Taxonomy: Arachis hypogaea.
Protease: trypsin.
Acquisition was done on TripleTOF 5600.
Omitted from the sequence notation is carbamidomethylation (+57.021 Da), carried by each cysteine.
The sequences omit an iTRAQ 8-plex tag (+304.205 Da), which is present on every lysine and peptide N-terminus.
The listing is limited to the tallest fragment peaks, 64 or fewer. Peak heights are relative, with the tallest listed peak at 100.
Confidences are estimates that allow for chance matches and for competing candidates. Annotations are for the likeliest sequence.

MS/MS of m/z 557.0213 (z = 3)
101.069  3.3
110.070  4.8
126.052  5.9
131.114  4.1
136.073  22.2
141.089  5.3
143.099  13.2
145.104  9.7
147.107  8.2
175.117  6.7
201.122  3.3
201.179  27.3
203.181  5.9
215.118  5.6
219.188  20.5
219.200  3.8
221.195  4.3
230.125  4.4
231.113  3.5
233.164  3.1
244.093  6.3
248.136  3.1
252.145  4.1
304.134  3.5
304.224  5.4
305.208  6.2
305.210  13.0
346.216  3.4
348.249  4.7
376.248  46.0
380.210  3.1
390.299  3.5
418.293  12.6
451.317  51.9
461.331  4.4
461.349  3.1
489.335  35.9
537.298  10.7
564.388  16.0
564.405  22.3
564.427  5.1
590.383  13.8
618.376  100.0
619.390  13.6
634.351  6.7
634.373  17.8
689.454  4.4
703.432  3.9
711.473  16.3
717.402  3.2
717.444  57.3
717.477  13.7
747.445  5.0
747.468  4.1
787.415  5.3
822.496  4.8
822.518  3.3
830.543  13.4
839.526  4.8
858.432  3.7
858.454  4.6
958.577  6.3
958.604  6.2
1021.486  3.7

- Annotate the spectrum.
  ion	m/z
y1	451.317
y2	564.405
y3	711.473
y4	839.526
b1	376.248
b2	489.335
b3	618.376
b4	717.444
b5	830.543
b6	958.577
y4-NH3	822.496
a1	348.249
a2	461.331
a3	590.383
a4	689.454
tag ion	305.210

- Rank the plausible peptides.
  1. ALEVIQFLK (prob. 99%)

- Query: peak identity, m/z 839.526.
  m/z 839.526 is identified as y4, representing the last 4 residues (QFLK), charge 1+.

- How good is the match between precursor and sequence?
  The theoretical value, m/z 557.0218, yields a relative error of -0.9 ppm.